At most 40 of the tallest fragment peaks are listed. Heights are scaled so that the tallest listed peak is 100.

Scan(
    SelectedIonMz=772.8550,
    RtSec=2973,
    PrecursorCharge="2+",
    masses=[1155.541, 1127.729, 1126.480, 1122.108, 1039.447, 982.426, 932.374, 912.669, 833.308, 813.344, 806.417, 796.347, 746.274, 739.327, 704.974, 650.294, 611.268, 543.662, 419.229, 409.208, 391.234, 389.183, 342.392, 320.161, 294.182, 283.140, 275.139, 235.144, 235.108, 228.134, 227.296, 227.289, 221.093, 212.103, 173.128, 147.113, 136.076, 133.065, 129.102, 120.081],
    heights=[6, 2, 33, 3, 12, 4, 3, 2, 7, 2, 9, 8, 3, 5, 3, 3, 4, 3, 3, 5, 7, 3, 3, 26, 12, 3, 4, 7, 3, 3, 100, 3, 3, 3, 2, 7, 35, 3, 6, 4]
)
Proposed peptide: VGYVSGWGQSDN[Deamidated]FK (prob. 99%)
Mods: deamidation on N12
Bonds covered: 10 of 13
Taxon: Homo sapiens
Residues whose order the peaks leave open: V1-Y3, S10-D11
Matched peaks: 136.076 -> immonium Y, 1126.480 -> y10, 320.161 -> b3, 1039.447 -> y9, 294.182 -> y2, 796.347 -> y7, 147.113 -> y1, 391.234 -> a4, 129.102 -> a2, 409.208 -> y3, 739.327 -> y6, 982.426 -> y8, 611.268 -> y5, 120.081 -> immonium F, 221.093 -> int GY, 419.229 -> b4

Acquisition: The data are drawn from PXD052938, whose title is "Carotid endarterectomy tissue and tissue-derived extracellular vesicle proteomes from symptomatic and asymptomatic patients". The biological source of the sample is Homo sapiens. Protease: trypsin. How were the spectra acquired? On Orbitrap Exploris 480, using HCD.